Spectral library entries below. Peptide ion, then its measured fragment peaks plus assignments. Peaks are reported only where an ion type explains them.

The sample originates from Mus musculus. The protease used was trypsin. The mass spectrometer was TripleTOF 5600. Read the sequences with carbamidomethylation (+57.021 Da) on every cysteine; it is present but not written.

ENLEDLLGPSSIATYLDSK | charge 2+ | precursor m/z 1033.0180
726.369=100 <y6+> / 625.304=86 <y5+> / 1238.617=82 <y12+> / 1351.693=76 <y13+> /
358.156=70 <internal LED> / 1181.601=70 <y11+> / 244.090=59 <b2+> / 797.406=47 <y7+> /
147.113=47 <y1+> / 349.167=47 <y3+> / 357.174=47 <b3+> / 331.164=43 <y3-H2O+> /
462.253=43 <y4+> / 136.074=41 <imm Y> / 234.141=36 <y2+> / 557.291=35 <internal PSSIAT> /
468.213=35 <b4-H2O+> / 583.237=35 <b5-H2O+> / 697.308=35 <b6-NH3+>
Probability: 99%